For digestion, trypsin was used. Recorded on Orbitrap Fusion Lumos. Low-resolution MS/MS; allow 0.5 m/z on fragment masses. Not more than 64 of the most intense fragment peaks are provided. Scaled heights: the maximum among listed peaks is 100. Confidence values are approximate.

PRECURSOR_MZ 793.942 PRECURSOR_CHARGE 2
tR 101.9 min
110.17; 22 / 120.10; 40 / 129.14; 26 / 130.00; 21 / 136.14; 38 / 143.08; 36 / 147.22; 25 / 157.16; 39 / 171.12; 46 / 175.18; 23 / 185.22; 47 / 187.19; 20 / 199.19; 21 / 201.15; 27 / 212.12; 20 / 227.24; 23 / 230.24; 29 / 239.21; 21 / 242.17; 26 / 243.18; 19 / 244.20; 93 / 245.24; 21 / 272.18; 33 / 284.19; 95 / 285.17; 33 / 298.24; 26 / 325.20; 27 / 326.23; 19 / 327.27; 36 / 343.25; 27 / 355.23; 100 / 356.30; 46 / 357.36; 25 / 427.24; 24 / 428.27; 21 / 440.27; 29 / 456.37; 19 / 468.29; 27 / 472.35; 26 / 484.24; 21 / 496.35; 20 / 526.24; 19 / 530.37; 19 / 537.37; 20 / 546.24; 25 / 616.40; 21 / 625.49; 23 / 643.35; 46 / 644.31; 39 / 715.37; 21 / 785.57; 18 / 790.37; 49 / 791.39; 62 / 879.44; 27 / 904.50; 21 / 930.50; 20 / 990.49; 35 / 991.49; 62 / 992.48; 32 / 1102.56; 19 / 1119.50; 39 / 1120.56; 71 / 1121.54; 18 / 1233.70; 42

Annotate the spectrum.
355.23 -> b4, 284.19 -> b3, 244.20 -> y2, 790.37 -> y7, 643.35 -> y6, 171.12 -> b2, 120.10 -> immonium F, 1119.50 -> y10, 143.08 -> a2, 327.27 -> a4, 990.49 -> y9, 440.27 -> a5, 468.29 -> b5, 129.14 -> y1-H2O, 472.35 -> y4, 147.22 -> y1, 1102.56 -> y10-NH3

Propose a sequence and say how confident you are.
GLLAIESIFGNDLPK
Reliability: almost certain
Next best: none

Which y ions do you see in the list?
y1, y2, y4, y6, y7, y9 and y10.